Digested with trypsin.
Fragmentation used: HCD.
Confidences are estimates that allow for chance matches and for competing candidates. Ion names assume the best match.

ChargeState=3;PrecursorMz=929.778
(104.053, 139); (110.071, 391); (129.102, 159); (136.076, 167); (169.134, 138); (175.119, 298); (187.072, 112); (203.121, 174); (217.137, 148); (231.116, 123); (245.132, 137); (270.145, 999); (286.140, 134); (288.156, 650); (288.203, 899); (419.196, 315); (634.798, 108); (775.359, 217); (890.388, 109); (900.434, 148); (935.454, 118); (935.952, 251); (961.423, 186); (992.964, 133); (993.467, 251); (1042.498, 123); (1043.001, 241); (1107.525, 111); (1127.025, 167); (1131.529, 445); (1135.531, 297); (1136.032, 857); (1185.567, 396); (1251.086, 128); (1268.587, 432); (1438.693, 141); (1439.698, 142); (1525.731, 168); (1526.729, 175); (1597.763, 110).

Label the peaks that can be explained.
y1 +R = 175.12, y2 +I = 288.20, y6 = 775.36, y7 +D = 890.39, y8 +A = 961.42, y10 +GL = 1131.53, y11 +H = 1268.59, y11++ = 634.80, y13 +GI = 1438.69, y14 +S = 1525.73, y18++ = 935.45, y19++ +D = 992.96, y20++ +V = 1042.50, y22++ +GE = 1135.53, b3 +SSI = 288.16, b4 +M = 419.20, y22-NH3++ = 1127.03, b3-H2O = 270.15, int GE = 187.07, int MV-CO = 203.12, int IM-CO = 217.14, int MV = 231.12, int IM = 245.13, int VGE = 286.14, Imm-M = 104.05, Imm-H = 110.07, y18++ M+1 = 935.95, y19++ M+1 = 993.47, y20++ M+1 = 1043.00, y13 M+1 = 1439.70, y14 M+1 = 1526.73

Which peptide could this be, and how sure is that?
SSIMVGEVDATTASGIHGLADENEDIR
How sure: 0.99

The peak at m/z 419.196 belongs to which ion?
m/z 419.196: b4, the first 4 residues (SSIM), charge 1+.

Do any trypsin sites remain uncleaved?
It has none.